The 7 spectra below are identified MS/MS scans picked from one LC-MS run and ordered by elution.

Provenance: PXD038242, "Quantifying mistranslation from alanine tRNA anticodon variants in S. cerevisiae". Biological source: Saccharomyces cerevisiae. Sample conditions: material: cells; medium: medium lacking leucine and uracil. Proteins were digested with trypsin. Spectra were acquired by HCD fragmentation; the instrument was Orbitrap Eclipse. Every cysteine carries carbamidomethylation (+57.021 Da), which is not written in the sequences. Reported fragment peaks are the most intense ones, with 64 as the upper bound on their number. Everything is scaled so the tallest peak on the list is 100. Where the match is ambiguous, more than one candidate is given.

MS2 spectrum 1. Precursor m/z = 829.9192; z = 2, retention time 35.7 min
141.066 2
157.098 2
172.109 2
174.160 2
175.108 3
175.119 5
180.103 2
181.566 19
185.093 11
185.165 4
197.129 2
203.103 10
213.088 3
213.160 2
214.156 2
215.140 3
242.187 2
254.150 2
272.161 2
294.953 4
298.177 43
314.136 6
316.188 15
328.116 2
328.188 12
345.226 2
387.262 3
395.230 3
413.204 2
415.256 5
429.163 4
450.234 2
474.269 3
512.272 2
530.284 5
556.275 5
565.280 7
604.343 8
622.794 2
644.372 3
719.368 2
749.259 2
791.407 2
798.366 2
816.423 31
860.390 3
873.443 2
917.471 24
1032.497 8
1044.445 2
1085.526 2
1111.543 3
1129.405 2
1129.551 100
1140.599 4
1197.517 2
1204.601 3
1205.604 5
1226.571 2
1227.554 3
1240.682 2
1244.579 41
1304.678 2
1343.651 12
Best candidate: TTLVDPDTPDSAK(ac)TR (very strong, 99%)
Protein's organism: Saccharomyces cerevisiae
Stretches of unproven order: S11-T14
Peak assignments:
- 175.119: y1
- 604.343: y5
- 719.368: y6
- 816.423: y7
- 917.471: y8
- 1032.497: y9
- 1129.551: y10
- 565.280: y10^2+
- 1244.579: y11
- 622.794: y11^2+
- 1343.651: y12
- 203.103: b2
- 316.188: b3
- 415.256: b4
- 530.284: b5
- 450.234: y8-H2O^2+
- 1111.543: y10-H2O
- 556.275: y10-H2O^2+
- 1226.571: y11-H2O
- 1227.554: y11-NH3
- 185.093: b2-H2O
- 298.177: b3-H2O
- 512.272: b5-H2O
- 175.108: a2
- 387.262: a4
- 185.165: int(LV-CO)
- 197.129: int(TL-H2O)
- 213.088: int(DP)
- 213.160: int(LV)
- 215.140: int(TL)
- 254.150: int(K(ac)T-H2O)
- 272.161: int(K(ac)T)
- 314.136: int(PDT)
- 328.116: int(DPD)
- 328.188: int(LVD)
- 429.163: int(DPDT)

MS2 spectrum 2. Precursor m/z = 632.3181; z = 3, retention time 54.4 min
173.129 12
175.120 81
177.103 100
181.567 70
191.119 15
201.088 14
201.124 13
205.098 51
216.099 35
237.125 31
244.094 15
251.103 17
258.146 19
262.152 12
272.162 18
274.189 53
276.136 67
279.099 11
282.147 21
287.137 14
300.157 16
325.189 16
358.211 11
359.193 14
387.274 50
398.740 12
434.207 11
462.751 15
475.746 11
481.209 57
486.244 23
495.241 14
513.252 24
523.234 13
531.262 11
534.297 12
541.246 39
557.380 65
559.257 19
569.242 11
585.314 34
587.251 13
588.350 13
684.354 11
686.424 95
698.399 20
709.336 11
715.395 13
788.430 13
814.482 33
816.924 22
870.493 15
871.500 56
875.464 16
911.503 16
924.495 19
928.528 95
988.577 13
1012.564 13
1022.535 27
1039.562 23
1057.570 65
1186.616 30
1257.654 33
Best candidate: GFAFSQAEEGGQEK(ac)IVR (very strong, 99%)
Protein's organism: Saccharomyces cerevisiae
Stretches of unproven order: G1-F2, F4-Q6
Peak assignments:
- 175.120: y1
- 274.189: y2
- 387.274: y3
- 557.380: y4
- 686.424: y5
- 814.482: y6
- 871.500: y7
- 928.528: y8
- 1057.570: y9
- 1186.616: y10
- 1257.654: y11
- 205.098: b2
- 276.136: b3
- 709.336: b7
- 398.740: y6-H2O^2+
- 911.503: y8-NH3
- 1039.562: y9-H2O
- 684.354: y12-H2O^2+
- 177.103: a2
- 201.088: int(AE)
- 216.099: int(SQ)
- 244.094: int(EGG)
- 272.162: int(EK(ac)-CO)
- 282.147: int(EK(ac)-H2O)
- 287.137: int(SQA)
- 300.157: int(EK(ac))
- 434.207: int(AFSQ)

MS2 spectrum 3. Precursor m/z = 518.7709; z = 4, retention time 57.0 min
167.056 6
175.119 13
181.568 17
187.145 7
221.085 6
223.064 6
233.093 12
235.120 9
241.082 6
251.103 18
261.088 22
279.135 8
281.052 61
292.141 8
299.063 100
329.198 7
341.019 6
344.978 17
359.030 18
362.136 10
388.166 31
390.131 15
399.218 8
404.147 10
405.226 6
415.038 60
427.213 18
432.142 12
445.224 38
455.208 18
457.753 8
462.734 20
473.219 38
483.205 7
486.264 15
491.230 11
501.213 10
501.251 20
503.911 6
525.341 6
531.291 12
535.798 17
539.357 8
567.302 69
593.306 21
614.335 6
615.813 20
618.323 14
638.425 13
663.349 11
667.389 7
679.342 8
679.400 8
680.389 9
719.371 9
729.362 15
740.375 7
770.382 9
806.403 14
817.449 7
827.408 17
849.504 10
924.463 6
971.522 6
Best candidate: CGK(ac)LIDLCVGPHIPHTGR (strong, 95%); (ac)-CGKLIDLCVGPHIPHTGR (very weak, 5%)
Protein's organism: Saccharomyces cerevisiae
Stretches of unproven order: C1-K3, P14-G17
Peak assignments, taking the likeliest candidate:
- 175.119: y1
- 567.302: y5
- 680.389: y6
- 817.449: y7
- 457.753: y8^2+
- 971.522: y9
- 486.264: y9^2+
- 535.798: y10^2+
- 615.813: y11^2+
- 388.166: b3
- 501.251: b4
- 614.335: b5
- 729.362: b6
- 292.141: int(GPH)
- 405.226: int(GPHI)

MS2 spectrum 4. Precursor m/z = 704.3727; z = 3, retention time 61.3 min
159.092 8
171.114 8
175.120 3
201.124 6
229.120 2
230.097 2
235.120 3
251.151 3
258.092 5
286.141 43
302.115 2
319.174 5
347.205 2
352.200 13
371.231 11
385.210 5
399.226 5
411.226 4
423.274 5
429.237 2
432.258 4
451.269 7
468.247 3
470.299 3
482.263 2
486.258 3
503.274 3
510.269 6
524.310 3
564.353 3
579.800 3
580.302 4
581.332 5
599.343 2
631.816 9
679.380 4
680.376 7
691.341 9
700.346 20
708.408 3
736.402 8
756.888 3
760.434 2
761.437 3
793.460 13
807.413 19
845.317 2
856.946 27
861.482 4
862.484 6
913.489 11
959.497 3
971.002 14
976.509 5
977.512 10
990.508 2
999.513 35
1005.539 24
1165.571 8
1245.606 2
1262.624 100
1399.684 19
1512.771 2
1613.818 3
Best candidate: LGDLVTIHPCPDIK(ac)YATR (very strong, 99%)
Protein's organism: Saccharomyces cerevisiae
Stretches of unproven order: P11-D12, A16-T17
Peak assignments:
- 175.120: y1
- 347.205: y3
- 510.269: y4
- 680.376: y5
- 793.460: y6
- 1005.539: y8
- 503.274: y8^2+
- 1165.571: y9
- 1262.624: y10
- 631.816: y10^2+
- 1399.684: y11
- 700.346: y11^2+
- 1512.771: y12
- 756.888: y12^2+
- 1613.818: y13
- 807.413: y13^2+
- 856.946: y14^2+
- 913.489: y15^2+
- 971.002: y16^2+
- 999.513: y17^2+
- 171.114: b2
- 286.141: b3
- 399.226: b4
- 599.343: b6
- 1245.606: y10-NH3
- 691.341: y11-H2O^2+
- 990.508: y17-H2O^2+
- 581.332: b6-H2O
- 371.231: a4
- 201.124: int(VT)
- 229.120: int(DL)
- 230.097: int(PC-CO)
- 235.120: int(HP)
- 251.151: int(IH)
- 258.092: int(PC)
- 352.200: int(TIH)
- 385.210: int(GDLV)
- 429.237: int(DLVT)
- 451.269: int(VTIH)

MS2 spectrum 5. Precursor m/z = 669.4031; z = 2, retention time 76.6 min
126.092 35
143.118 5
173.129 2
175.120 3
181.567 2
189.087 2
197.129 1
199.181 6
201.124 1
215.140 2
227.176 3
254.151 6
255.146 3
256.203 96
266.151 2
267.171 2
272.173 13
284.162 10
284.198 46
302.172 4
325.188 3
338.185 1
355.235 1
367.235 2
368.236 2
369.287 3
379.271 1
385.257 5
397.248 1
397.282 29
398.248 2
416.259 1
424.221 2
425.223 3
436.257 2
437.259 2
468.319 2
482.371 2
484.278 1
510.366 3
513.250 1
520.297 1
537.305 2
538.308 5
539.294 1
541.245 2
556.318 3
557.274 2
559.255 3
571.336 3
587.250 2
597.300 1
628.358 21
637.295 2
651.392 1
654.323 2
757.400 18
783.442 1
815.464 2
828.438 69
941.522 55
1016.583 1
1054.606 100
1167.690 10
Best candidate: K(ac)ILIAEGWIPR (very strong, 99%)
Protein's organism: Saccharomyces cerevisiae
Stretches of unproven order: none
Peak assignments:
- 175.120: y1
- 272.173: y2
- 385.257: y3
- 571.336: y4
- 628.358: y5
- 757.400: y6
- 828.438: y7
- 941.522: y8
- 1054.606: y9
- 1167.690: y10
- 284.198: b2
- 397.282: b3
- 510.366: b4
- 255.146: y2-NH3
- 267.171: b2-NH3
- 379.271: b3-H2O
- 143.118: a1
- 256.203: a2
- 369.287: a3
- 482.371: a4
- 199.181: int(IL-CO)
- 227.176: int(IL)
- 126.092: immonium K(ac)-NH3

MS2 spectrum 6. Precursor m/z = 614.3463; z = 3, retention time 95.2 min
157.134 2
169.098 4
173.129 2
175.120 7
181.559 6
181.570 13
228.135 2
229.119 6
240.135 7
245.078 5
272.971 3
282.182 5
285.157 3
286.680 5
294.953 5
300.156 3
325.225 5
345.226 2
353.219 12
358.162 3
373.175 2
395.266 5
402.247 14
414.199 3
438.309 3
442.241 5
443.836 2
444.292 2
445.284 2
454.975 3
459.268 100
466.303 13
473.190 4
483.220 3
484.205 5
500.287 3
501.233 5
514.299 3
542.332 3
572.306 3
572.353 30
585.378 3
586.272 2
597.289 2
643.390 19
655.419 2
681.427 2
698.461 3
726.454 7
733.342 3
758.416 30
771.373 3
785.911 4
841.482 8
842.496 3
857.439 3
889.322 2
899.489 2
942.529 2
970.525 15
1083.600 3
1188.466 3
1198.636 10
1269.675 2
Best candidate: APAIIFIDELDAIGGK(ac)R (very strong, 99%)
Protein's organism: Saccharomyces cerevisiae
Stretches of unproven order: A1-P2, F6-I7
Peak assignments:
- 175.120: y1
- 345.226: y2
- 402.247: y3
- 459.268: y4
- 572.353: y5
- 286.680: y5^2+
- 643.390: y6
- 758.416: y7
- 169.098: b2
- 240.135: b3
- 353.219: b4
- 466.303: b5
- 726.454: b7
- 841.482: b8
- 970.525: b9
- 1083.600: b10
- 1198.636: b11
- 1269.675: b12
- 442.241: y4-NH3
- 325.225: a4
- 438.309: a5
- 698.461: a7
- 942.529: a9
- 228.135: int(GK(ac))
- 229.119: int(ID)
- 245.078: int(DE)
- 282.182: int(PAI)
- 285.157: int(GGK(ac))
- 300.156: int(LDA)
- 358.162: int(IDE)
- 395.266: int(PAII)
- 445.284: int(AIIF)
- 473.190: int(DELD)
- 542.332: int(PAIIF)
- 655.419: int(PAIIFI)

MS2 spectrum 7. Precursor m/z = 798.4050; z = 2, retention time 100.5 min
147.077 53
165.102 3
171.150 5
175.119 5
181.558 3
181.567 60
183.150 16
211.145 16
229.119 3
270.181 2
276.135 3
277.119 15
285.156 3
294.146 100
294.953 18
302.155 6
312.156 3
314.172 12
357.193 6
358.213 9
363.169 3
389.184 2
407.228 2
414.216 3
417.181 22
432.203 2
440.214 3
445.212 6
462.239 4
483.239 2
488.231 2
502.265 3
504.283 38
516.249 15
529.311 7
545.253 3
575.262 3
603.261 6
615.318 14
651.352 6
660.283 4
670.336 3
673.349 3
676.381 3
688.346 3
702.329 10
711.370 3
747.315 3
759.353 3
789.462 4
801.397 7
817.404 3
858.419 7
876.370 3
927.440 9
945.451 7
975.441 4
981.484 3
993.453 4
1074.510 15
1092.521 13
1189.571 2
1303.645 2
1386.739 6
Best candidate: VVDMK(ac)WGSFPIFQ (very strong, 99%)
Protein's organism: Saccharomyces cerevisiae
Stretches of unproven order: V1-D3
Peak assignments:
- 147.077: y1
- 294.146: y2
- 407.228: y3
- 504.283: y4
- 651.352: y5
- 981.484: y8
- 314.172: b3
- 445.212: b4
- 615.318: b5
- 801.397: b6
- 858.419: b7
- 945.451: b8
- 1092.521: b9
- 1189.571: b10
- 276.135: y2-H2O
- 277.119: y2-NH3
- 927.440: b8-H2O
- 1074.510: b9-H2O
- 171.150: a2
- 183.150: int(PI-CO)
- 211.145: int(PI)
- 302.155: int(MK(ac))
- 357.193: int(K(ac)W)
- 358.213: int(FPI)
- 389.184: int(GSFP)
- 414.216: int(K(ac)WG)
- 417.181: int(DMK(ac))
- 488.231: int(MK(ac)W)
- 516.249: int(VDMK(ac))
- 545.253: int(MK(ac)WG)
- 603.261: int(DMK(ac)W)